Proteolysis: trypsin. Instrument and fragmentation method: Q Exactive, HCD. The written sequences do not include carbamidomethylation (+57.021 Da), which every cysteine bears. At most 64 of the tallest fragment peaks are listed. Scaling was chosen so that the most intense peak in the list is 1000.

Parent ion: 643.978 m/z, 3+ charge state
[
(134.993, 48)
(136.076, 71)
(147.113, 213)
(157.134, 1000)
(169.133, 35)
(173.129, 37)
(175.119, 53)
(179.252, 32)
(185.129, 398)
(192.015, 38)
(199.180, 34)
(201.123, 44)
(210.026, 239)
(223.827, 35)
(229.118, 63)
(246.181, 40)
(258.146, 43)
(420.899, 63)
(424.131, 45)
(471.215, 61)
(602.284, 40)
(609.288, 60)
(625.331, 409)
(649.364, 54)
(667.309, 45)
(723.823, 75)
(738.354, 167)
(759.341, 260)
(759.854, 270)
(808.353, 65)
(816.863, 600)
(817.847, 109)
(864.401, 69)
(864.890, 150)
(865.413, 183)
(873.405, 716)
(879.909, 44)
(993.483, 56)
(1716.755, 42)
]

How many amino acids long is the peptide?
18 residues.

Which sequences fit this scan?
AILDANDSHQTDTSSQVK
Confidence: very high

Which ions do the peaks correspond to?
y1 +K (147.11), y2 +V (246.18), y6 (649.36), y8 +TD (865.41), y9 +Q (993.48), y11^2 +SH (609.29), y13^2 +ND (723.82), y14^2 +A (759.34), y15^2 +D (816.86), y16^2 +L (873.41), b2 +AI (185.13), y15-17^2 (808.35), y16-18^2 (864.40), y16-17^2 (864.89), a2 (157.13), internal LD-28 (201.12), internal LD (229.12)

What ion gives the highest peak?
Ion: a2. m/z: 157.134. Corresponds to the first 2 residues (AI), charge 1+, minus CO.

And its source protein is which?
Signal recognition particle subunit SRP68 (Srp68, Q8BMA6), residues 530 to 547.

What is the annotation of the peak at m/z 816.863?
Ion: y15^2. m/z: 816.863. Corresponds to the last 15 residues (DANDSHQTDTSSQVK), charge 2+.